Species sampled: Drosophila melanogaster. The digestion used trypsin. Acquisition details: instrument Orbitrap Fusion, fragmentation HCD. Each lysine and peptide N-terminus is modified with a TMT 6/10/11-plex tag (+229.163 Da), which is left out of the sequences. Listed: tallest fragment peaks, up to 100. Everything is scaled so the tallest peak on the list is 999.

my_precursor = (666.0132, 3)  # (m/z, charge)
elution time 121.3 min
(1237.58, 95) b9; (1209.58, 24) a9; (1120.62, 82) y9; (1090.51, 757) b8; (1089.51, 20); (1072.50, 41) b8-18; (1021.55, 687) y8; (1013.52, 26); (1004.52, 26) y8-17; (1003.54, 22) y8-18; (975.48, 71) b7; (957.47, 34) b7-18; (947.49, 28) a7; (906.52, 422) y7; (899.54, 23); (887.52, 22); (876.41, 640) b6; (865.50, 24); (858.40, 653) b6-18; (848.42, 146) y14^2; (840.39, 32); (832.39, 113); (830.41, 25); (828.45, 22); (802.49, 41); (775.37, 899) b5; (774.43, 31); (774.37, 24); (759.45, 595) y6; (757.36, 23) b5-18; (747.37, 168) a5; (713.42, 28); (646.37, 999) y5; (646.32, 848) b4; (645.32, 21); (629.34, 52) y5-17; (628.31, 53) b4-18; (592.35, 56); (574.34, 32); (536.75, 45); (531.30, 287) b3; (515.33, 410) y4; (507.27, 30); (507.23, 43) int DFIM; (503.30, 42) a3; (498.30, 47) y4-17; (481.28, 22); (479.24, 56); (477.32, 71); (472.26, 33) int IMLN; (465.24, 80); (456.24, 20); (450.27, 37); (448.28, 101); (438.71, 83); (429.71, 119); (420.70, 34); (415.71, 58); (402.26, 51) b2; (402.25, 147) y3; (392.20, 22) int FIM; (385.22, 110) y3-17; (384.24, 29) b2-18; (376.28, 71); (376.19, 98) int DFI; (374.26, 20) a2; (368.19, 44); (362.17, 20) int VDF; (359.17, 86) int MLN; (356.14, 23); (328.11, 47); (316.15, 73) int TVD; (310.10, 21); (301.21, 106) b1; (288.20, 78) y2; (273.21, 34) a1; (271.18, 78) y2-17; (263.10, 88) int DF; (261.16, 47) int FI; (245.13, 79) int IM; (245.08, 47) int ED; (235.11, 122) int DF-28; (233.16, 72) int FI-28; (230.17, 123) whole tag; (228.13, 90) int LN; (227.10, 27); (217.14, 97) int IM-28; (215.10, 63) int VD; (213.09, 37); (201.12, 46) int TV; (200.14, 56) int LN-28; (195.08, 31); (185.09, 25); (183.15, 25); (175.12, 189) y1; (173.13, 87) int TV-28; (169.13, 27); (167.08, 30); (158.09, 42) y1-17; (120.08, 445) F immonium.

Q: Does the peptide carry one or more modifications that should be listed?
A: No, nothing to report.

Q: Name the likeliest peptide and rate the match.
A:
- ATEDETVDFIMLNLR [99%]

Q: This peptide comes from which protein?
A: sn-1-specific diacylglycerol lipase ABHD11 (CG2059-RA, C1C597), residues 198 to 212; it is shared, with other genes numbering 2.

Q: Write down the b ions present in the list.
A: b1, b2, b3, b4, b5, b6, b7, b8 and b9.

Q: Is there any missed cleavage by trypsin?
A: No.